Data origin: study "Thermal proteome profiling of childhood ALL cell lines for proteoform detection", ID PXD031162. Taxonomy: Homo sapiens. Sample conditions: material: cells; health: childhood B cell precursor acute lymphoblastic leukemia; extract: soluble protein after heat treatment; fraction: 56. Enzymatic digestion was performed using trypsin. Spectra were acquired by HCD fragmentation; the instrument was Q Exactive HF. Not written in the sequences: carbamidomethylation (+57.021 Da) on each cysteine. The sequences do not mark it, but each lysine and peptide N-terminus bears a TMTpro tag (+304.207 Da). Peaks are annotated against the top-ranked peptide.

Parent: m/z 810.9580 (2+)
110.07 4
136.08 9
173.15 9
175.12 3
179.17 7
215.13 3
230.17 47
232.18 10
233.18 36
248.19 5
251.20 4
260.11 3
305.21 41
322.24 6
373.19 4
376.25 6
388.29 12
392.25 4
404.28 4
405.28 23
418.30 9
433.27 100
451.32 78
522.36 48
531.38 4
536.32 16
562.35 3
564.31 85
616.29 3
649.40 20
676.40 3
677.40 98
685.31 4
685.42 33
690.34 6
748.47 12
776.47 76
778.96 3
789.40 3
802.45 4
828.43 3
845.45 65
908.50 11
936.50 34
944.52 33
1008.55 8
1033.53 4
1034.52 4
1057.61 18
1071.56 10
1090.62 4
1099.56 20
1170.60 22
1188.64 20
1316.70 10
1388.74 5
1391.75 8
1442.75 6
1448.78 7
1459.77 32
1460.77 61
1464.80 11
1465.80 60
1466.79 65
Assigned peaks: b1 (433.27), b3 (677.40), b2 (564.31), y1 (451.32), b4 (776.47), y4 (845.45), y2 (522.36), tag ion (305.21), b5 (936.50), y3 (685.42), y5 (944.52), a1 (405.28), b7 (1170.60), a3 (649.40), y7 (1188.64), b6 (1099.56), y6 (1057.61), a2 (536.32), a4 (748.47), a5 (908.50), a6 (1071.56), imm Y (136.08), p-NH3++ (802.45), internal LVC (373.19), y4-NH3 (828.43), internal VC (260.11)
Potential peptides:
- QMLVCYAK (secure)
Mods: only the fixed ones
Formula: C60[13C]14H123N13[15N]4O18S2
Calculated mass: 1619.9025 Da
Bond coverage: 7 of 7
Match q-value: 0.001
Species: Homo sapiens